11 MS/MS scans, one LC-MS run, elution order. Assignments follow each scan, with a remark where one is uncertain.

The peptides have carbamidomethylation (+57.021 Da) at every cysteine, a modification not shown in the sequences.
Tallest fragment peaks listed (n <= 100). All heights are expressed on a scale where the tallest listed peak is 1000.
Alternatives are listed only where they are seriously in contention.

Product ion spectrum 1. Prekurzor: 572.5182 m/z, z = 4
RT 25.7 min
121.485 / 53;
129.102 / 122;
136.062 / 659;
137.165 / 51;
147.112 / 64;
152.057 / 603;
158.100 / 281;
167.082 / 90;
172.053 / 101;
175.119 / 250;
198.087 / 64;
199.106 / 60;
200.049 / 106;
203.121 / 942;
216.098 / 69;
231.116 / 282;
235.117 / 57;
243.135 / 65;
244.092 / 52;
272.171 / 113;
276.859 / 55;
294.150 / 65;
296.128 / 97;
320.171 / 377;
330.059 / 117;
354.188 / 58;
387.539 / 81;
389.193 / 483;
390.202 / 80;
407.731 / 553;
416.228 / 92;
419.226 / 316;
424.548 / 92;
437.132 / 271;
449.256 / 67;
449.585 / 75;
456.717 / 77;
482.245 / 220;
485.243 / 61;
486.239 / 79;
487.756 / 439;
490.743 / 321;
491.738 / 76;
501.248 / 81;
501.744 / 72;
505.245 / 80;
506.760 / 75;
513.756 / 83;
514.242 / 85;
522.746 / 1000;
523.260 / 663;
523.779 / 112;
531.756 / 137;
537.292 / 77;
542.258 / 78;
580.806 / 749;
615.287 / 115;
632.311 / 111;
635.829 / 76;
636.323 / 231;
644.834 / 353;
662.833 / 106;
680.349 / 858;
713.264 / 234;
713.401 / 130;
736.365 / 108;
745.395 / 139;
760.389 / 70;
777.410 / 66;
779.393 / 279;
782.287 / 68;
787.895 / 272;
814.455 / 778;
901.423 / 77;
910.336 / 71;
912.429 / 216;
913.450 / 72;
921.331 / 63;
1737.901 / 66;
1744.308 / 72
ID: RYS(ph)PESQAQSVHHQRPGSR (99%)
Ion assignments: 175.119 = y1, 244.092 = b3++, 320.171 = b2, 387.539 = y10+++, 389.193 = b3-H3PO4, 416.228 = y4, 419.226 = y7++, 487.756 = y8++, 537.292 = y9++, 580.806 = y10++, 615.287 = b5-H3PO4, 635.829 = y11-H2O++, 636.323 = y11-NH3++, 644.834 = y11++, 680.349 = y12++, 713.264 = b5, 779.393 = y14-NH3++, 782.287 = b6-H2O, 787.895 = y14++, 901.423 = b8-H3PO4, 910.336 = b7-H2O

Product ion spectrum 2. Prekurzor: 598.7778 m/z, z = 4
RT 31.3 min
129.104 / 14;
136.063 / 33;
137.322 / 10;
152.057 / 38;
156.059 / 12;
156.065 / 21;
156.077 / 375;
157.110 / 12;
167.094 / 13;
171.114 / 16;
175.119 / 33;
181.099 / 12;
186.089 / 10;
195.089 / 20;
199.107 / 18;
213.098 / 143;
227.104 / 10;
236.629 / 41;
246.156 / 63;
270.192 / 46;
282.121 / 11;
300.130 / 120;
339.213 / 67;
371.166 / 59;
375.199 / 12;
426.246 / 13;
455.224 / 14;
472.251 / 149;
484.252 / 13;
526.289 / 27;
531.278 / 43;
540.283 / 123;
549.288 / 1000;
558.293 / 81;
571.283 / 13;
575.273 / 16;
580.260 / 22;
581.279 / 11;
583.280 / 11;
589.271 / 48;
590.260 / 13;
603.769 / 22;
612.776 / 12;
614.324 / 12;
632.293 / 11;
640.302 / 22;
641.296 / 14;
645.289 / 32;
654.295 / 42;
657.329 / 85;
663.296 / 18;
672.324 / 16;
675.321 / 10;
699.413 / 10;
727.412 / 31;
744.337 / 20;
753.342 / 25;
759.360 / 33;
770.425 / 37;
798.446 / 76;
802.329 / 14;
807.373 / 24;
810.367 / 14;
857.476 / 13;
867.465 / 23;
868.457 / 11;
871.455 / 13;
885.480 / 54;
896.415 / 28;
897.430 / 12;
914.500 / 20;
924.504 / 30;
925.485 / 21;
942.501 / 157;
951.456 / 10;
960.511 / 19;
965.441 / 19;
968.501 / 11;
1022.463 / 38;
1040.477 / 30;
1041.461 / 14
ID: SSPVNNHHS(ph)PGQTPTLGQPEAR as its M+1 isotope (50%); SS(ph)PVNNHHSPGQTPTLGQPEAR as its M+1 isotope (25%); SSPVNNHHSPGQT(ph)PTLGQPEAR as its M+1 isotope (10%); S(ph)SPVNNHHSPGQTPTLGQPEAR as its M+1 isotope (10%)
Ion assignments (first sequence): 175.119 = y1, 236.629 = y4++, 246.156 = y2, 375.199 = y3, 455.224 = y4-NH3, 472.251 = y4, 583.280 = y5-NH3, 612.776 = b12-H3PO4++, 640.302 = y6-NH3, 657.329 = y6, 663.296 = b13-H3PO4++, 802.329 = b15-H2O++, 871.455 = y8

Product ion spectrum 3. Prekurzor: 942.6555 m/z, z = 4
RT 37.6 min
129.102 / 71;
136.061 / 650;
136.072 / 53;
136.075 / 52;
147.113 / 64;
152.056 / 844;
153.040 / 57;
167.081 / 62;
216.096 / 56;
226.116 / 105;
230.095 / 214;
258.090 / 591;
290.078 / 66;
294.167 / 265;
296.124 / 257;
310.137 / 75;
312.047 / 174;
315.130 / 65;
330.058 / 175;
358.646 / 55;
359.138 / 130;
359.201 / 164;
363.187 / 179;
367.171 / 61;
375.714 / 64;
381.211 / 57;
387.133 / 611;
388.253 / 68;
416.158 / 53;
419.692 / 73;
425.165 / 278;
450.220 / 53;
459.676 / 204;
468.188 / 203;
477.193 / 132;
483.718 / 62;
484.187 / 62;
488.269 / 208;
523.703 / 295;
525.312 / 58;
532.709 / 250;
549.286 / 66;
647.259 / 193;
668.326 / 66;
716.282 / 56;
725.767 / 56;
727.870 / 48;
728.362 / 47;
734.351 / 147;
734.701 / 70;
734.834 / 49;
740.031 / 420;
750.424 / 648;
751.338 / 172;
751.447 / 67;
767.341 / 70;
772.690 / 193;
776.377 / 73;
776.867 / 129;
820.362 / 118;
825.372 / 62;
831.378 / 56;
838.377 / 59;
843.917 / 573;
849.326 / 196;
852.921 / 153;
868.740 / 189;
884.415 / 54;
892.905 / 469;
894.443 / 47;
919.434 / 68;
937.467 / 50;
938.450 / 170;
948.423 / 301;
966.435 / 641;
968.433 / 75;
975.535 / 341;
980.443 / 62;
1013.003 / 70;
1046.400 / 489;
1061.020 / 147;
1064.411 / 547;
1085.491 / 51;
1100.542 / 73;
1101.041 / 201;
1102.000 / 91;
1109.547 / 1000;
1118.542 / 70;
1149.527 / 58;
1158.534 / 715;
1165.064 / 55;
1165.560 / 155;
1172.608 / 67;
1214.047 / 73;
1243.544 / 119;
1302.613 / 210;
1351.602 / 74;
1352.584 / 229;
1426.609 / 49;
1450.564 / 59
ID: RHS(ph)SVSDSQPCEPPSVGTEYSQGAS(ph)PQPQHQLK as its M+2 isotope (65%); RHSS(ph)VSDSQPCEPPSVGTEYSQGAS(ph)PQPQHQLK as its M+2 isotope (15%); RHS(ph)SVSDSQPCEPPSVGTEYS(ph)QGASPQPQHQLK as its M+2 isotope (10%)
Ion assignments (first sequence): 129.102 = y1-H2O, 136.075 = imm Y, 147.113 = y1, 216.096 = int SQ, 226.116 = int QP, 230.095 = int PC-CO, 258.090 = int PC, 290.078 = int CE, 294.167 = b2, 315.130 = b5-H2O++, 358.646 = b6-H2O++, 359.138 = b6-NH3++, 363.187 = b3-H3PO4, 375.714 = y6++, 381.211 = int PPSV, 387.133 = int PCE, 388.253 = y3, 416.158 = b7-H2O++, 419.692 = b8-H3PO4++, 425.165 = b7++, 450.220 = b4-H3PO4, 459.676 = b8-H2O++, 483.718 = b9-H3PO4++, 484.187 = b12+++, 488.269 = y8++, 523.703 = b9-H2O++, 525.312 = y4, 532.709 = b9++, 549.286 = b5-H3PO4, 647.259 = b5, 716.282 = b6-H2O, 725.767 = b12++, 734.834 = y13-NH3++, 750.424 = y6, 751.338 = b7-H3PO4, 772.690 = y21+++, 838.377 = b8-H3PO4, 849.326 = b7, 919.434 = y17-H3PO4++, 966.435 = b9-H3PO4, 968.433 = y17++, 975.535 = y8, 1046.400 = b9-H2O, 1061.020 = y20-H3PO4++, 1064.411 = b9, 1109.547 = y21-H3PO4++, 1149.527 = y21-H2O++, 1158.534 = y21++, 1172.608 = y11-H3PO4, 1214.047 = y22-H2O++, 1302.613 = y24-H3PO4++, 1351.602 = y24++

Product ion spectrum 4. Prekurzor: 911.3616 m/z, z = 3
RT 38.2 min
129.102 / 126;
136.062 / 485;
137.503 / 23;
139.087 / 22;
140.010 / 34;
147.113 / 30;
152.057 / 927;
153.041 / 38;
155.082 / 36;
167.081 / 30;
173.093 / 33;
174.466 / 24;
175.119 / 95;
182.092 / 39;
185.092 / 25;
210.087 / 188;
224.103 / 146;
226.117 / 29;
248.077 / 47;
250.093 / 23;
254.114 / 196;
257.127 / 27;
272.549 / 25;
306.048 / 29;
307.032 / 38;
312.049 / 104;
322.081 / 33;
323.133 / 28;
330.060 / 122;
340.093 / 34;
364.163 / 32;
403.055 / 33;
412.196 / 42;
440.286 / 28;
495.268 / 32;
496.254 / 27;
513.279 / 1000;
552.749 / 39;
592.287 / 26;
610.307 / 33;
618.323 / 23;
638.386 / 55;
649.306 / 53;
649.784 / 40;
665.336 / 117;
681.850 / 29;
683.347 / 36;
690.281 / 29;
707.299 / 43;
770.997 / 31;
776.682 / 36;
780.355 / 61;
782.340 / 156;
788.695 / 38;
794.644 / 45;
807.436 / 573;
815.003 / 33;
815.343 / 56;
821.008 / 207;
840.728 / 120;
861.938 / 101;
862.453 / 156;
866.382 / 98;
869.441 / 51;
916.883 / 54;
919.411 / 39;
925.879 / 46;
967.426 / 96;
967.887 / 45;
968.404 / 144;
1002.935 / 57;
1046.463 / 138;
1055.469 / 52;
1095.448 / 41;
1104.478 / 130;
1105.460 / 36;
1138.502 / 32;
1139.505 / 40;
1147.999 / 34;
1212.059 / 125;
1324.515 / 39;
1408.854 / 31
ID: ATS(ph)PSSSVSGDFDDGHHSVST(ph)PGPSR as its M+1 isotope (40%); ATS(ph)PSSSVSGDFDDGHHSVS(ph)TPGPSR as its M+1 isotope (30%); ATS(ph)PSSSVSGDFDDGHHS(ph)VSTPGPSR as its M+1 isotope (10%)
Ion assignments (first sequence): 155.082 = b2-H2O, 173.093 = b2, 175.119 = y1, 322.081 = b3-H2O, 340.093 = b3, 495.268 = y5-H2O, 496.254 = y5-NH3, 513.279 = y5, 552.749 = y10++, 649.784 = y12++, 683.347 = y7-H3PO4, 707.299 = y13++, 869.441 = y9-H3PO4, 967.426 = y9, 967.887 = y18++, 1055.469 = y21-H3PO4++, 1095.448 = y21-H2O++, 1104.478 = y10

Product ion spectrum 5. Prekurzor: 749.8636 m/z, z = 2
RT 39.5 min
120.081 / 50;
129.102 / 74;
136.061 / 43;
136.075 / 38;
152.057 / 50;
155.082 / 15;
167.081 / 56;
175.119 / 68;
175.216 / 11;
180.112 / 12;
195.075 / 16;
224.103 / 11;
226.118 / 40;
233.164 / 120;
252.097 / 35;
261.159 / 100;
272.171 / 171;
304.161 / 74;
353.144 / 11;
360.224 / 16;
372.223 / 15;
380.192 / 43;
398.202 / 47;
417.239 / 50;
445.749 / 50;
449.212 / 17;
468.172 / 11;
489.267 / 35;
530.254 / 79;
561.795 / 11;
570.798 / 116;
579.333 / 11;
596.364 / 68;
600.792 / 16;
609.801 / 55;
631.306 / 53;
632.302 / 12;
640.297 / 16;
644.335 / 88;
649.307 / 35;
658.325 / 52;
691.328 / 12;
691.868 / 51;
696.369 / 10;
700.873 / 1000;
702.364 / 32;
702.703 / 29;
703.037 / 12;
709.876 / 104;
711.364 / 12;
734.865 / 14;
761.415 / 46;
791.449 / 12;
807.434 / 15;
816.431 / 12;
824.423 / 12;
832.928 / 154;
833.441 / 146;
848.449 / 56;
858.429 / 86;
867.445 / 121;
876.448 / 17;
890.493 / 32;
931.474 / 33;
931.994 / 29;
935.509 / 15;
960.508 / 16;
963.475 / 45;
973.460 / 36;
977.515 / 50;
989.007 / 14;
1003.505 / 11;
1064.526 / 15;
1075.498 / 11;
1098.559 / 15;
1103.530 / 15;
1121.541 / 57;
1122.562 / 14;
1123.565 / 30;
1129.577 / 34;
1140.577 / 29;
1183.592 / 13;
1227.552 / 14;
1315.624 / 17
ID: IFYSGPAS(ph)PARPR (99%)
Ion assignments: 120.081 = imm F, 136.075 = imm Y, 155.082 = int GP, 175.119 = y1, 226.118 = int GPA, 233.164 = a2, 261.159 = b2, 272.171 = y2, 417.239 = y8-H3PO4++, 445.749 = y9-H3PO4++, 489.267 = y10-H3PO4++, 570.798 = y11-H3PO4++, 579.333 = y5-NH3, 596.364 = y5, 644.335 = y12-H3PO4++, 700.873 = precursor-H3PO4++, 890.493 = y9-H3PO4, 1075.498 = y10, 1129.577 = b11-H3PO4, 1227.552 = b11

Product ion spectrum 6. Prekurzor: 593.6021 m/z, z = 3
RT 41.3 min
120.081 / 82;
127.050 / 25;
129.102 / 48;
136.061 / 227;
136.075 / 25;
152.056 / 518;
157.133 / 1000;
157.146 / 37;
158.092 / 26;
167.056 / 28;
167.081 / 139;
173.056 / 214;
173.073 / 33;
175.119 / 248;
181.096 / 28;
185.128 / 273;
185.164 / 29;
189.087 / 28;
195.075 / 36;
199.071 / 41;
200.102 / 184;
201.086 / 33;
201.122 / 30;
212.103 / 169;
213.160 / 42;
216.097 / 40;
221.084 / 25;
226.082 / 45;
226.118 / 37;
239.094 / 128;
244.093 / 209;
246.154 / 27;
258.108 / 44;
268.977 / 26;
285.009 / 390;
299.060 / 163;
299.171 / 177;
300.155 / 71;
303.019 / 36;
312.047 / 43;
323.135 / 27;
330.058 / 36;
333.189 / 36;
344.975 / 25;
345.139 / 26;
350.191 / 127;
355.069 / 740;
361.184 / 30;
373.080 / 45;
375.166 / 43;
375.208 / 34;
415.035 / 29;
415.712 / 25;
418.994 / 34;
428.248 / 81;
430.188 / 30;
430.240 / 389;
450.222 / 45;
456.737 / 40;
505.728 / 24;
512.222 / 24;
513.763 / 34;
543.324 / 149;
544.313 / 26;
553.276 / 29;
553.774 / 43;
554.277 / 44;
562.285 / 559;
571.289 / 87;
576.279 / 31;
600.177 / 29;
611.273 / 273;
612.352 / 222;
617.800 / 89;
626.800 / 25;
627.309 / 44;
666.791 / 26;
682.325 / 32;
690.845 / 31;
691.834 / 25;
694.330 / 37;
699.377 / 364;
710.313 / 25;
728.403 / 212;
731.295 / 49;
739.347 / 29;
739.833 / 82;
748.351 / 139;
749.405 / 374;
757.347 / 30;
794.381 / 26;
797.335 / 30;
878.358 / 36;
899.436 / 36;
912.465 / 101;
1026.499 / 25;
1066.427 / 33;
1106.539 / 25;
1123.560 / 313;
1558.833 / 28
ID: ALN(deam)GAEPNYHS(ph)LPSAR as its M+1 isotope (90%)
Ion assignments: 136.075 = imm Y, 157.133 = a2, 158.092 = y1-NH3, 173.056 = int N(deam)G, 175.119 = y1, 185.128 = b2, 201.086 = int AE, 212.103 = int PN, 244.093 = int N(deam)GA, 246.154 = y2, 258.108 = int GAE, 300.155 = b3, 333.189 = y3, 375.166 = int PNY, 375.208 = y7-H3PO4++, 430.240 = y4, 456.737 = y8-H3PO4++, 505.728 = y8++, 512.222 = int PNYH, 513.763 = y9-H3PO4++, 543.324 = y5, 562.285 = y10-H3PO4++, 611.273 = y10++, 612.352 = y6-H3PO4, 626.800 = y11-H3PO4++, 666.791 = y11-H2O++, 710.313 = y6, 739.833 = y13++, 748.351 = y14-H3PO4++, 749.405 = y7-H3PO4, 797.335 = y14++, 912.465 = y8-H3PO4, 1026.499 = y9-H3PO4, 1123.560 = y10-H3PO4

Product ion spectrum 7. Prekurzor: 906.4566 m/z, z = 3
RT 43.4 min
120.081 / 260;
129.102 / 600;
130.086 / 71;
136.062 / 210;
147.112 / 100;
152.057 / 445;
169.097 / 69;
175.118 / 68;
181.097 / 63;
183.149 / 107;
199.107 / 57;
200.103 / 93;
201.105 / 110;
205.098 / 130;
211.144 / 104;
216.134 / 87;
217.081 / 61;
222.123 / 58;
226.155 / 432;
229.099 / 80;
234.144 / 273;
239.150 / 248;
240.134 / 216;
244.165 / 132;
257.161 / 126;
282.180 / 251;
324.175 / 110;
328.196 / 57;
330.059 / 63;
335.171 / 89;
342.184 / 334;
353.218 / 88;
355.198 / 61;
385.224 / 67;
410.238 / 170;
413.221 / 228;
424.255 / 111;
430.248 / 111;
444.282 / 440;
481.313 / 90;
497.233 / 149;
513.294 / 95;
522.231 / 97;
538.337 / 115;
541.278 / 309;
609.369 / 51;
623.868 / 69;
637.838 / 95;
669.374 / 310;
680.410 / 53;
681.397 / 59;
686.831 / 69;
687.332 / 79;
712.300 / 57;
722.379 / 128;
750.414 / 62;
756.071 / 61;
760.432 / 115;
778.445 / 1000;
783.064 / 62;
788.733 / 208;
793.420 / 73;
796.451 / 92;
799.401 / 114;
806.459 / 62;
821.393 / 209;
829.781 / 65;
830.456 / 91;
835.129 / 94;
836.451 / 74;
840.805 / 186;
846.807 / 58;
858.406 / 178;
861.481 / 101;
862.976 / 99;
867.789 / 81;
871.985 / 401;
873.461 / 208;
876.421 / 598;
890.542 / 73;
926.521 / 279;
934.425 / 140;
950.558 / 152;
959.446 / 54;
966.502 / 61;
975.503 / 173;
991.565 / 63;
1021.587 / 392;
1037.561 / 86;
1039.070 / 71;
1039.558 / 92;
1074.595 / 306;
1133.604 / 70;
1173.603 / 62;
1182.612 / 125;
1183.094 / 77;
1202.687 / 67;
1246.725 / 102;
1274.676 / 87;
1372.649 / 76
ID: MPLAQKPALAPKPTSQT(ph)PPAS(ph)PLSK as its M+1 isotope (95%)
Ion assignments: 129.102 = y1-H2O, 130.086 = y1-NH3, 147.112 = y1, 169.097 = int PA, 181.097 = int PT-H2O, 183.149 = int PL-CO, 199.107 = int PT, 200.103 = int AQ, 201.105 = a2, 211.144 = int PL, 216.134 = y2-H2O, 226.155 = int KP, 229.099 = b2, 234.144 = y2, 257.161 = int QK, 282.180 = int PLA, 324.175 = b3-H2O, 328.196 = int AQK, 342.184 = b3, 353.218 = int PALA, 385.224 = a4, 410.238 = int PLAQ, 413.221 = b4, 424.255 = int PKPT, 444.282 = y4, 538.337 = int PLAQK, 541.278 = b5, 623.868 = b12++, 669.374 = b6, 681.397 = y7-H3PO4, 686.831 = y13-H3PO4++, 687.332 = y13-H3PO4++ M+1, 778.445 = y8-H3PO4, 799.401 = y15-H3PO4++, 830.456 = b16++, 858.406 = y8-H2O, 871.985 = b17-H3PO4++, 873.461 = precursor-H3PO4+++, 876.421 = y8, 975.503 = y19-H3PO4++, 1021.587 = b10, 1039.558 = y20-H3PO4++, 1246.725 = b12, 1372.649 = y13-H3PO4

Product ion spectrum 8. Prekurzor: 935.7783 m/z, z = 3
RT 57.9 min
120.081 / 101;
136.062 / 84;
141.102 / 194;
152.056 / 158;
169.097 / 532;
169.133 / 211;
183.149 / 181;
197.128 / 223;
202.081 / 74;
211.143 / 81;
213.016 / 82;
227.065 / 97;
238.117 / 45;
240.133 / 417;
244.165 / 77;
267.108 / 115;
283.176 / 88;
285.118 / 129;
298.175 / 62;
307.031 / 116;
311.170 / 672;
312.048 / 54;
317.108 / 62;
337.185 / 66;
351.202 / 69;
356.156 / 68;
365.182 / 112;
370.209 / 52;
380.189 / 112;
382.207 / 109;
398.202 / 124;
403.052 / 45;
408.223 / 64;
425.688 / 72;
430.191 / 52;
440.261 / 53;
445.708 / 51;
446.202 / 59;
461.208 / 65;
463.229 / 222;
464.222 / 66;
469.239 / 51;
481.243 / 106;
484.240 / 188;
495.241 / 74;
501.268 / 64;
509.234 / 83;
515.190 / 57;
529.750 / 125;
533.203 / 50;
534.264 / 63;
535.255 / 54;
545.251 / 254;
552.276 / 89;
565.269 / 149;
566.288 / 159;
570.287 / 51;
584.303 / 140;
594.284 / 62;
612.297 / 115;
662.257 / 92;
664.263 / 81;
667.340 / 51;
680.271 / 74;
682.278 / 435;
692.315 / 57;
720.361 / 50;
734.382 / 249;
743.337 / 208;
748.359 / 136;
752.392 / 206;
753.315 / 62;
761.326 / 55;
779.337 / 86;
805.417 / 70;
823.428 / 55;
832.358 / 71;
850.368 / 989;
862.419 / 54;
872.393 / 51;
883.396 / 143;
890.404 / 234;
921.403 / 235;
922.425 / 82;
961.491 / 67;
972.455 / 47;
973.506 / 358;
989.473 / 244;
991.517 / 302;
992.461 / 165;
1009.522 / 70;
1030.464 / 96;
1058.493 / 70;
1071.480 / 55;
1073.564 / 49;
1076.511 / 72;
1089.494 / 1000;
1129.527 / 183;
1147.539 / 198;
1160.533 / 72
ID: PISADQMFVSAPVNSTAPAAPAPSSS(ph)PK (75%); PISADQMFVSAPVNSTAPAAPAPSS(ph)SPK (20%)
Ion assignments (first sequence): 120.081 = imm F, 141.102 = int AP-CO, 169.097 = int AP, 169.133 = int PV-CO, 183.149 = a2, 197.128 = int PV, 202.081 = int NS, 211.143 = b2, 240.133 = int APA, 244.165 = y2, 298.175 = b3, 311.170 = int PVN, 337.185 = int PAAP, 351.202 = b4-H2O, 382.207 = int APVN, 398.202 = int PVNS, 408.223 = int PAAPA, 425.688 = y8++, 461.208 = y9++, 484.240 = b5, 545.251 = y11++, 570.287 = int PVNSTA, 584.303 = y6-H3PO4, 594.284 = b6-H2O, 612.297 = b6, 664.263 = y6-H2O, 682.278 = y6, 743.337 = b7, 752.392 = y8-H3PO4, 753.315 = y7, 823.428 = y9-H3PO4, 832.358 = y8-H2O, 850.368 = y8, 872.393 = b8-H2O, 890.404 = b8, 921.403 = y9, 972.455 = b9-NH3, 989.473 = b9, 991.517 = y11-H3PO4, 1058.493 = b10-H2O, 1071.480 = y11-H2O, 1076.511 = b10, 1089.494 = y11, 1129.527 = b11-H2O, 1147.539 = b11, 1160.533 = y12

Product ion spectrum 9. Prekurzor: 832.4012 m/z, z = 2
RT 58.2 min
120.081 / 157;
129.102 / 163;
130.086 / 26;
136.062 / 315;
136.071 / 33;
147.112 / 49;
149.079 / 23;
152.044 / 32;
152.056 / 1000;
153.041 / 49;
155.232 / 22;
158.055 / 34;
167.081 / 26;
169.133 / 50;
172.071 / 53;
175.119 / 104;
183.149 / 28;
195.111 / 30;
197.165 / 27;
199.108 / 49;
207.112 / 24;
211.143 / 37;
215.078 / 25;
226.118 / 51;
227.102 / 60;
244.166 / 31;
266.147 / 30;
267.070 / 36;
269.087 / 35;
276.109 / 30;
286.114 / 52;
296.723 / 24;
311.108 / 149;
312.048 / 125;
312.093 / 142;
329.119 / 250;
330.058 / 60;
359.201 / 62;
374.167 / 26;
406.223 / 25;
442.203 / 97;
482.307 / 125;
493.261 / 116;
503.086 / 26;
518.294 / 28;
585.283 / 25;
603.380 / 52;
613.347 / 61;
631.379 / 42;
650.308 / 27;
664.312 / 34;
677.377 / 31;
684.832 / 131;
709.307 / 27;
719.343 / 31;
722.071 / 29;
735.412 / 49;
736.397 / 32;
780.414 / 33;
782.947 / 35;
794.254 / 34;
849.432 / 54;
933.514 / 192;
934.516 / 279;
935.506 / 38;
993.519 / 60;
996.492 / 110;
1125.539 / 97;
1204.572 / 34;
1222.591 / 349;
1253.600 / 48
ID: (carb)-NGNLPEFGDAISTASK (85%)
Ion assignments: 120.081 = imm F, 129.102 = y1-H2O, 130.086 = y1-NH3, 147.112 = y1, 158.055 = b1, 215.078 = b2, 311.108 = b3-H2O, 312.093 = b3-NH3, 329.119 = b3, 374.167 = int PEF, 406.223 = y4, 442.203 = b4, 493.261 = y5, 677.377 = y7, 849.432 = y9, 996.492 = y10, 1125.539 = y11, 1204.572 = y12-H2O, 1222.591 = y12

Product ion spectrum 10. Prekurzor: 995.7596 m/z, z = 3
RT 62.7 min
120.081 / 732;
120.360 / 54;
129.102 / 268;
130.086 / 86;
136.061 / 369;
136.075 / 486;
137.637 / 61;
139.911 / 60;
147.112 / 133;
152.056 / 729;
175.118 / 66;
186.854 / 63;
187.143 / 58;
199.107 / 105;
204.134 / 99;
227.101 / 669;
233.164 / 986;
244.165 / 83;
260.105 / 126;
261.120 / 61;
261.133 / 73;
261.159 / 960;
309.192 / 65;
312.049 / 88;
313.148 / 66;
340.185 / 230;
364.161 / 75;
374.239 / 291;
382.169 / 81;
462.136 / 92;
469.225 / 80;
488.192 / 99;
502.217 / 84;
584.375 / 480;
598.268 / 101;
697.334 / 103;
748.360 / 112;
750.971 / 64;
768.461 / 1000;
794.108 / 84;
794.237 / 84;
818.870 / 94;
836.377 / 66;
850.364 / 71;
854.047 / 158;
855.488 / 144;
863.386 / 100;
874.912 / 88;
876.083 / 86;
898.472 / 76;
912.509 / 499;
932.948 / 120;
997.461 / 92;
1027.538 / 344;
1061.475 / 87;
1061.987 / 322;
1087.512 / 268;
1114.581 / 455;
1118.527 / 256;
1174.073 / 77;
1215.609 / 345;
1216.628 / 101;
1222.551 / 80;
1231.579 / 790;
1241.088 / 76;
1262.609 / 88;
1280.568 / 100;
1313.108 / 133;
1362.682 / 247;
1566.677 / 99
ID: M(ox)QNNSS(ph)PSIS(ph)PNTSFTSDGSPSPLGGIK as its M+2 isotope (40%); M(ox)QNNS(ph)SPSIS(ph)PNTSFTSDGSPSPLGGIK as its M+2 isotope (10%); M(ox)QNNS(ph)S(ph)PSISPNTSFTSDGSPSPLGGIK as its M+2 isotope (5%); M(ox)QNNSSPS(ph)IS(ph)PNTSFTSDGSPSPLGGIK as its M+2 isotope (5%)
Ion assignments (first sequence): 120.081 = imm F, 129.102 = y1-H2O, 130.086 = y1-NH3, 147.112 = y1, 244.165 = y5++, 313.148 = int PNT, 374.239 = y4, 584.375 = y6, 768.461 = y8, 855.488 = y9, 912.509 = y10, 1027.538 = y11, 1114.581 = y12, 1215.609 = y13, 1362.682 = y14

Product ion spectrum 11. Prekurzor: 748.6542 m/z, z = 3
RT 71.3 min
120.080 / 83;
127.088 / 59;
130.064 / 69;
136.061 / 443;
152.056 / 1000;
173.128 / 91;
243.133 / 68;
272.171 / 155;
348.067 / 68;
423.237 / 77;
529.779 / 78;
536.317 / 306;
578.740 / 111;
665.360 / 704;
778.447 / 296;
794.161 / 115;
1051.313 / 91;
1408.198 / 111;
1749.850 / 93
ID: LSGQNAM(ox)GS(ph)QDS(ph)LLEITFR as its M+1 isotope (25%); LS(ph)GQNAM(ox)GSQDS(ph)LLEITFR as its M+1 isotope (20%); LS(ph)GQNAM(ox)GS(ph)QDSLLEITFR as its M+1 isotope (15%)
Ion assignments (first sequence): 120.080 = imm F, 173.128 = a2, 423.237 = y3, 536.317 = y4, 665.360 = y5, 778.447 = y6

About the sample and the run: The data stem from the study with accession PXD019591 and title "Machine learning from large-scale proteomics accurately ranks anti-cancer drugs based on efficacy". Taxonomy: Homo sapiens. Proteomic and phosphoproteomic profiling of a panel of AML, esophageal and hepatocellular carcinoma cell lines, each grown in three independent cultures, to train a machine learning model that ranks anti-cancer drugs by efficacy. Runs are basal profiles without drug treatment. Conditions of this sample: material: cancer cell line. enzyme=trypsin. MS instrument: Q Exactive Plus | fragmentation: HCD.